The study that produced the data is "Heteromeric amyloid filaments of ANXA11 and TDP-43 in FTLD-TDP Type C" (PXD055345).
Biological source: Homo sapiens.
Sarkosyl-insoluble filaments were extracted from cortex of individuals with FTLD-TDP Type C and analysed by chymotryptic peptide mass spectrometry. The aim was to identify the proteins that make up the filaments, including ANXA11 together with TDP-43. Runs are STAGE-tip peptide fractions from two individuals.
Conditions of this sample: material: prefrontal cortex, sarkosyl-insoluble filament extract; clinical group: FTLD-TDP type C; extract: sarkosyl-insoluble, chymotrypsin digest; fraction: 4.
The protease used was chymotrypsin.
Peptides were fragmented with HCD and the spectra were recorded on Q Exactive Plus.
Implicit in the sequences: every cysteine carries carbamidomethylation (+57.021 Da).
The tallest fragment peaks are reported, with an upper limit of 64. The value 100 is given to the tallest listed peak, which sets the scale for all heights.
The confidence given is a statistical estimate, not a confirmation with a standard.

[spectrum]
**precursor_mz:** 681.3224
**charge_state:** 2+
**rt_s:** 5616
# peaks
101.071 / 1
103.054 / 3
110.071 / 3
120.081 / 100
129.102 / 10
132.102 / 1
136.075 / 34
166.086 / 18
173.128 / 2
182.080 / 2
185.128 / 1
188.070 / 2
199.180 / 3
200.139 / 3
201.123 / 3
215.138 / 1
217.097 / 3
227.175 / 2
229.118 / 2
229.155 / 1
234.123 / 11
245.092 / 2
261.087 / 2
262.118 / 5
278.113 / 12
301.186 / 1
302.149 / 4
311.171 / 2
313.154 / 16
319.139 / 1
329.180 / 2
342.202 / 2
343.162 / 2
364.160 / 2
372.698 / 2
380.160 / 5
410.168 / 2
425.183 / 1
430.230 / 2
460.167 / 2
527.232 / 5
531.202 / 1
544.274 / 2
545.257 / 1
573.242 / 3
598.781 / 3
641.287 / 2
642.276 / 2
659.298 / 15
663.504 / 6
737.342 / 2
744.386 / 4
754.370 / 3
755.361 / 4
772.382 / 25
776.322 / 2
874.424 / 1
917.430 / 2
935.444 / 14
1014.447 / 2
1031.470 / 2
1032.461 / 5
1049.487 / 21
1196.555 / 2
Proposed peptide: KATENDIYNFF
Probability correct: 0.99
Chemical formula: C63H88N14O20
Calculated mass: 1360.6299 Da
Precursor mass error: +0.2 ppm
Backbone bonds with an ion: 9 of 10
From protein: Heterogeneous nuclear ribonucleoprotein F (HNRNPF, P52597)
Ion assignments:
immonium F	120.081
immonium Y	136.075
b7	772.382
b9	1049.487
y1	166.086
y2	313.154
b6	659.298
b8	935.444
internal-YN	278.113
internal-NF-CO	234.123
b9-NH3	1032.461
internal-NF	262.118
b7-NH3	755.361
a7	744.386
b2	200.139
b7-H2O	754.370
internal-DI-CO	201.123
b10(2+)	598.781
internal-NDI	343.162
b6-H2O	641.287
b6-NH3	642.276
b10	1196.555
internal-TEND	460.167
b8-H2O	917.430
b9-H2O	1031.470
b5	544.274
b4	430.230
internal-DI	229.118
y3-NH3	410.168
b3	301.186
internal-YNF	425.183